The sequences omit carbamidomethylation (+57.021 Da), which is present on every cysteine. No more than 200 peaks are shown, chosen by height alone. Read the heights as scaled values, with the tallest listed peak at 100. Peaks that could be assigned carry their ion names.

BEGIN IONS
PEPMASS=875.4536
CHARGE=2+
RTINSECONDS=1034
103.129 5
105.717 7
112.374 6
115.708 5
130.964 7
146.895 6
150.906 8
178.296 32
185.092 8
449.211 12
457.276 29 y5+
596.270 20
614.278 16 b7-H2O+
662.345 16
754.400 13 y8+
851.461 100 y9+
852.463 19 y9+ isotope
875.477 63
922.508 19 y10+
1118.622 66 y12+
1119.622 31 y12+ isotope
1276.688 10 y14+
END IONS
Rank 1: AATTESAPVAPPAEPAAAK
Confidence: strong
Modified residues: none; Calculated mass: 1748.8945 Da; Precursor error: -1.0 ppm; Matched intensity: 61%; Measured neutral mass: 1748.893 Da

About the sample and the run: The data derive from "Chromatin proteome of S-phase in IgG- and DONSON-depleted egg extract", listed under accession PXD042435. Organism of origin: Xenopus laevis. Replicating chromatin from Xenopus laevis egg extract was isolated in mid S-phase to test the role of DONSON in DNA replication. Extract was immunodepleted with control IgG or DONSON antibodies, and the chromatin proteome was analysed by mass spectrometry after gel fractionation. Sample conditions: material: egg extract replicating chromatin; fraction: band 10. Digestion was done with trypsin. MS/MS acquired on Orbitrap Fusion Lumos.